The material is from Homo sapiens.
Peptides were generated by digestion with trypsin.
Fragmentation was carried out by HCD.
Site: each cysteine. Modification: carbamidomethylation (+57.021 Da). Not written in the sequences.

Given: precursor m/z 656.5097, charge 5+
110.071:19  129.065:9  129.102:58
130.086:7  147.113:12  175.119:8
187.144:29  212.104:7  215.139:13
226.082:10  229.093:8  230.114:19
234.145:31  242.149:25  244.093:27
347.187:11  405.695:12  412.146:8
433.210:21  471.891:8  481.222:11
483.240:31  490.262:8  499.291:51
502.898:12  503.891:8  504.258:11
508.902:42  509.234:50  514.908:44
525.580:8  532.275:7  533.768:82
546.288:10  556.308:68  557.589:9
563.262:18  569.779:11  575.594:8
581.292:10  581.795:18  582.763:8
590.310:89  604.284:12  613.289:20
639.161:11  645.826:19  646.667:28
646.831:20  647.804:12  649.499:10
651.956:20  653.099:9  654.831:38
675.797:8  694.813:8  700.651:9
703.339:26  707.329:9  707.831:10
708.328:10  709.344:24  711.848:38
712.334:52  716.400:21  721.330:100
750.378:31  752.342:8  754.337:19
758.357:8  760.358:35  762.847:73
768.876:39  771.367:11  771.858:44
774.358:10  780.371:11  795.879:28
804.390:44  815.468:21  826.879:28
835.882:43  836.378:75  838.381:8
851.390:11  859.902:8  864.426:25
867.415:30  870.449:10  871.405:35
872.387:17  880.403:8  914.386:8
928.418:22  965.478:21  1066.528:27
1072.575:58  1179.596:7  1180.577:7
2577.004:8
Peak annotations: 147.113 -> y1, 234.145 -> y2, 499.291 -> y5, 556.308 -> y6, 347.187 -> y7 2+, 750.378 -> y8, 864.426 -> y9, 965.478 -> y10, 483.240 -> y10 2+, 1066.528 -> y11, 533.768 -> y11 2+, 1179.596 -> y12, 590.310 -> y12 2+, 654.831 -> y13 2+, 711.848 -> y14 2+, 768.876 -> y15 2+, 804.390 -> y16 2+, 870.449 -> b7, 504.258 -> b8 2+, 569.779 -> b9 2+, 613.289 -> b10 2+, 721.330 -> b12 2+, 481.222 -> b12 3+, 771.858 -> b13 2+, 514.908 -> b13 3+, 835.882 -> b14 2+, 557.589 -> b14 3+, 871.405 -> b15 2+, 928.418 -> b16 2+, 129.102 -> y1-H2O, 130.086 -> y1-NH3, 581.795 -> y12-NH3 2+, 645.826 -> y13-H2O 2+, 703.339 -> y14-NH3 2+, 760.358 -> y15-NH3 2+, 795.879 -> y16-NH3 2+, 859.902 -> y17-NH3 2+, 604.284 -> b10-H2O 2+, 647.804 -> b11-H2O 2+, 712.334 -> b12-H2O 2+, 762.847 -> b13-H2O 2+, 826.879 -> b14-H2O 2+, 187.144 -> int(LT-CO), 212.104 -> int(TQ-H2O), 215.139 -> int(LT), 226.082 -> int(NE-H2O), 229.093 -> int(NN), 230.114 -> int(TQ), 244.093 -> int(NE), 110.071 -> imm. H, 836.378 -> b14 2+ isotope
Peptide: KFEQSHLHMSSETQANNELTTNGHGPPASK via the M+1 peak
Posterior probability: 0.90
Chemical formula: C137H213N43O49S | Explained intensity: 69% | Bonds covered: 20 of 29 | Species: Homo sapiens | Order not shown by the fragments: K1-L7, S11-E12, P26-A28